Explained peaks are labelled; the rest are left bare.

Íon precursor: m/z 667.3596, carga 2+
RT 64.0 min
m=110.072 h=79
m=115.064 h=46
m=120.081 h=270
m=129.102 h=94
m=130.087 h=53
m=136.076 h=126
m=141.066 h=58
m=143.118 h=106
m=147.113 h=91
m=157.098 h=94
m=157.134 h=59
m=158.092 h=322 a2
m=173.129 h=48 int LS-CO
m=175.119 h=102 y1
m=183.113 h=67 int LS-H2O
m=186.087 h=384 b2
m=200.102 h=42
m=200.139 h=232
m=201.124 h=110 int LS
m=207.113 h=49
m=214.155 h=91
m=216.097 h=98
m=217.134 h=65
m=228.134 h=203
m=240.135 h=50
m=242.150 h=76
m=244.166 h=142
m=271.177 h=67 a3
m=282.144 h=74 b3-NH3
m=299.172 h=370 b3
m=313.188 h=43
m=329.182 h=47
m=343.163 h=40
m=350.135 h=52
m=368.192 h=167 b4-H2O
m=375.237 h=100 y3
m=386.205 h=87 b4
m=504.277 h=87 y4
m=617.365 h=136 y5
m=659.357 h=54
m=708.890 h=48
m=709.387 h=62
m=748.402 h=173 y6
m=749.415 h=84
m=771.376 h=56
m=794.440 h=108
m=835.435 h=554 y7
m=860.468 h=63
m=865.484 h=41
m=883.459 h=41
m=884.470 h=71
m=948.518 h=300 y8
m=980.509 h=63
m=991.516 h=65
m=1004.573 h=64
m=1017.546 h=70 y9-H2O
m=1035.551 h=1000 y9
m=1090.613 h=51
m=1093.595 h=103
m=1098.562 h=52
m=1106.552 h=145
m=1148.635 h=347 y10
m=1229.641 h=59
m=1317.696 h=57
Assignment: NALSLSMLESLR (prob. 99%)
Error: -1.9 ppm; Cleavages seen: 9 of 11; Order taken from the database: N1-A2, S10-L11

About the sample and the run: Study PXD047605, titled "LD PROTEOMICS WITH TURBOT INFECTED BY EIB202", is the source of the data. The sample material stems from Scophthalmus maximus. Sample details: material: liver lipid droplets; time: 48 hours post-injection; treatment: PBS injection (control). Enzyme used for proteolysis: trypsin. For these measurements the instrument was Q Exactive HF and fragmentation was done by HCD.